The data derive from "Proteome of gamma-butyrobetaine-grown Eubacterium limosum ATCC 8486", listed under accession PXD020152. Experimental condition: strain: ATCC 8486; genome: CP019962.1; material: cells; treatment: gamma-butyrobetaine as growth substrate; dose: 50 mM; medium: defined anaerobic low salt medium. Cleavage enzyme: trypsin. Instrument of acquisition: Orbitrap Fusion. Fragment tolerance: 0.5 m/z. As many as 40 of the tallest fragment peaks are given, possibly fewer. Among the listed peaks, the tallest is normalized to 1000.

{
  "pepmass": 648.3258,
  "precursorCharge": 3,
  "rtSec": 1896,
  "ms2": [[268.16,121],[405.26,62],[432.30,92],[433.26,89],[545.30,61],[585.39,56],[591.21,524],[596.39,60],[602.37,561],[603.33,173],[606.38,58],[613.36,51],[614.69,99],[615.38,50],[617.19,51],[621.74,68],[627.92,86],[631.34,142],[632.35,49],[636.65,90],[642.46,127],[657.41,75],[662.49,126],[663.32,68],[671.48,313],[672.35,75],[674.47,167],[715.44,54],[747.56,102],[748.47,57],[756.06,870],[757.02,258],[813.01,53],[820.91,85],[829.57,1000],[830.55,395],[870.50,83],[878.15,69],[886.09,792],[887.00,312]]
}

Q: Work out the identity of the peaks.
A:
b3-H2O 268.16
a4 405.26
y4 432.30
y5 545.30
y15(3+) 591.21
b5 596.39
y6 602.37
y6 iso1 603.33
b10(2+) 614.69
y11(2+) 617.19
parent-H2O(3+) 642.46
b11-H2O(2+) 662.49
b11(2+) 671.48
y12(2+) 674.47
y7 715.44
b13-H2O(2+) or y13-NH3(2+) 747.56
y13(2+) 756.06
b14(2+) 813.01
y8 or y14(2+) 829.57
b15(2+) 870.50
y15(2+) 886.09

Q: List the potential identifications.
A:
#1 ATLFYDKDC(+57.02)NLGLLDGK (0.99)

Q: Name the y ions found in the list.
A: y4, y5, y6, y7, y11, y12, y13 and y15.

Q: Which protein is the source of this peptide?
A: Ketol-acid reductoisomerase (NADP(+)) (ilvC, A0A0U3G7G1), residues 2 to 18.

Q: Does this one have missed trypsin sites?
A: Missed cleavages: 1; C-terminal to K7.

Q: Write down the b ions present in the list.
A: b5, b10, b11, b14 and b15.